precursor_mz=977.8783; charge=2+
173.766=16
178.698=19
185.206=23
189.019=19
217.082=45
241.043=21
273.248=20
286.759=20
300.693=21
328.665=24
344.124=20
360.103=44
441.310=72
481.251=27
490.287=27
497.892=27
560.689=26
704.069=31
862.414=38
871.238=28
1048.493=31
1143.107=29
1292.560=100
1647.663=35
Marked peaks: 1292.560 (y10) | 217.082 (a2) | 360.103 (b3) | 862.414 (y7) | 1048.493 (y8) | 490.287 (y4)
Sequences that fit:
1) DEDGDMDEWDQETLEK (0.90)
Error: -0.1 ppm | Explained intensity: 37% | Bonds covered: 5 of 15 | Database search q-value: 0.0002

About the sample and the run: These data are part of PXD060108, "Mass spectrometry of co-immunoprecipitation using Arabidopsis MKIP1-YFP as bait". Sample: Arabidopsis thaliana. Conditions of this sample: strain: Col-0; extract: anti-YFP co-immunoprecipitate. The proteins had been digested by trypsin. Measured on Q Exactive. Charge deconvolution was applied to those fragments whose charge was readable.